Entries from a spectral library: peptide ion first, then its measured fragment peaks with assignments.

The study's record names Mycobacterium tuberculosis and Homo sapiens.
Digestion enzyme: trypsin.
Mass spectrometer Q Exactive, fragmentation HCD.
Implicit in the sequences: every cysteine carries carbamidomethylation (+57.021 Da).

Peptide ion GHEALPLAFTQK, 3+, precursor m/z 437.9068
m/z = 101.0711, relInt = 15.41, ann = imm Q
m/z = 102.0551, relInt = 7.15, ann = imm E
m/z = 110.0715, relInt = 19.20, ann = imm H
m/z = 120.0806, relInt = 100.00, ann = imm F
m/z = 129.1020, relInt = 52.69, ann = y1-H2O
m/z = 130.0862, relInt = 13.68, ann = y1-NH3
m/z = 133.0430, relInt = 8.45
m/z = 136.0753, relInt = 14.26
m/z = 143.1175, relInt = 74.46
m/z = 145.0969, relInt = 14.58
m/z = 147.1124, relInt = 23.77, ann = y1
m/z = 157.1328, relInt = 3.81
m/z = 158.0921, relInt = 7.68
m/z = 159.0912, relInt = 4.05
m/z = 165.1022, relInt = 8.18
m/z = 167.0927, relInt = 4.21, ann = a2
m/z = 171.1129, relInt = 7.22
m/z = 173.0919, relInt = 4.27
m/z = 173.1275, relInt = 14.78
m/z = 175.1183, relInt = 32.13
m/z = 183.1121, relInt = 9.20
m/z = 183.1490, relInt = 9.74
m/z = 185.1641, relInt = 7.12
m/z = 191.1179, relInt = 11.11
m/z = 195.0884, relInt = 23.47, ann = b2
m/z = 199.1799, relInt = 7.21
m/z = 200.1387, relInt = 20.68
m/z = 201.1221, relInt = 16.02
m/z = 215.1391, relInt = 4.26
m/z = 219.1127, relInt = 10.09
m/z = 226.1181, relInt = 10.78
m/z = 229.1176, relInt = 6.87
m/z = 230.1130, relInt = 10.90
m/z = 231.1130, relInt = 4.12
m/z = 233.1640, relInt = 12.56
m/z = 243.1337, relInt = 7.78
m/z = 244.1652, relInt = 4.15
m/z = 246.1257, relInt = 9.09
m/z = 257.1595, relInt = 12.24, ann = y2-H2O
m/z = 258.1435, relInt = 17.47, ann = y2-NH3
m/z = 275.1713, relInt = 4.02, ann = y2
m/z = 275.2074, relInt = 7.72
m/z = 288.2024, relInt = 20.30
m/z = 290.1853, relInt = 8.45
m/z = 324.1292, relInt = 26.12, ann = b3
m/z = 342.2004, relInt = 9.28
m/z = 376.2188, relInt = 15.64, ann = y3
m/z = 395.1661, relInt = 41.77, ann = b4
m/z = 421.1833, relInt = 4.13
m/z = 463.2298, relInt = 6.87
m/z = 480.2573, relInt = 15.89, ann = a5
m/z = 484.2481, relInt = 11.33
m/z = 492.2172, relInt = 8.17
m/z = 508.2506, relInt = 50.49, ann = b5
m/z = 523.2829, relInt = 10.86, ann = y4
m/z = 534.2693, relInt = 12.04
m/z = 557.3015, relInt = 18.60
m/z = 587.3665, relInt = 7.82
m/z = 594.3227, relInt = 22.20, ann = y5
m/z = 606.3018, relInt = 10.38
m/z = 631.3230, relInt = 7.04
m/z = 647.3491, relInt = 9.57
m/z = 648.3611, relInt = 9.80
m/z = 719.3870, relInt = 9.40
Certainty: firm, 99%

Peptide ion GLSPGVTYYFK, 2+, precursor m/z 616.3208
m/z = 101.0708, relInt = 8.46
m/z = 110.0715, relInt = 3.99
m/z = 116.0704, relInt = 13.73
m/z = 120.0807, relInt = 52.88, ann = imm F
m/z = 127.0865, relInt = 9.33, ann = internal-PG-CO
m/z = 129.0654, relInt = 4.58
m/z = 129.1021, relInt = 50.44, ann = y1-H2O
m/z = 130.0650, relInt = 8.00
m/z = 130.0858, relInt = 22.22, ann = y1-NH3
m/z = 136.0753, relInt = 45.75, ann = imm Y
m/z = 143.0810, relInt = 9.56
m/z = 143.1175, relInt = 100.00, ann = a2
m/z = 147.1123, relInt = 32.69, ann = y1
m/z = 155.0811, relInt = 41.04, ann = internal-PG
m/z = 157.0970, relInt = 21.86, ann = internal-GV
m/z = 159.0766, relInt = 4.03
m/z = 159.0912, relInt = 8.42
m/z = 161.0915, relInt = 8.17
m/z = 167.0810, relInt = 8.73, ann = internal-SP-H2O
m/z = 171.0770, relInt = 15.26
m/z = 171.0983, relInt = 4.21
m/z = 171.1122, relInt = 68.02, ann = b2
m/z = 173.0922, relInt = 4.32
m/z = 173.1280, relInt = 17.37, ann = internal-LS-CO
m/z = 175.1183, relInt = 11.90
m/z = 185.0913, relInt = 10.93, ann = internal-SP
m/z = 185.1281, relInt = 11.60
m/z = 189.0871, relInt = 4.57
m/z = 201.1228, relInt = 13.64, ann = internal-LS
m/z = 215.1393, relInt = 4.02
m/z = 223.1070, relInt = 4.54
m/z = 224.1028, relInt = 8.64, ann = internal-SPG-H2O
m/z = 226.1544, relInt = 10.89
m/z = 237.1222, relInt = 8.01, ann = internal-TY-CO
m/z = 240.1315, relInt = 6.56, ann = b3-H2O
m/z = 242.1128, relInt = 10.88, ann = internal-SPG
m/z = 246.1269, relInt = 10.65
m/z = 254.1483, relInt = 20.46, ann = internal-PGV
m/z = 258.1451, relInt = 12.72, ann = b3
m/z = 265.1167, relInt = 16.08, ann = internal-TY
m/z = 276.1686, relInt = 3.77, ann = y2-H2O
m/z = 283.1435, relInt = 7.06
m/z = 284.1949, relInt = 3.77
m/z = 294.1804, relInt = 31.98, ann = y2
m/z = 299.1377, relInt = 4.21
m/z = 313.1856, relInt = 6.98
m/z = 337.1854, relInt = 11.39, ann = b4-H2O
m/z = 355.1961, relInt = 4.80, ann = b4
m/z = 367.2321, relInt = 8.27
m/z = 421.2061, relInt = 4.15, ann = internal-GVTY
m/z = 428.1796, relInt = 9.55, ann = internal-TYY
m/z = 457.2439, relInt = 22.08, ann = y3
m/z = 487.7502, relInt = 22.34, ann = y8++
m/z = 490.2640, relInt = 4.26
m/z = 518.2609, relInt = 10.66, ann = internal-PGVTY
m/z = 620.3060, relInt = 13.34, ann = y4
m/z = 653.3179, relInt = 7.52
m/z = 721.3513, relInt = 31.05, ann = y5
m/z = 735.3728, relInt = 4.23
m/z = 820.4176, relInt = 11.93, ann = y6
m/z = 877.4404, relInt = 29.54, ann = y7
m/z = 955.5441, relInt = 4.15
m/z = 974.4894, relInt = 18.54, ann = y8
m/z = 1042.5764, relInt = 11.40
Certainty: firm, 99%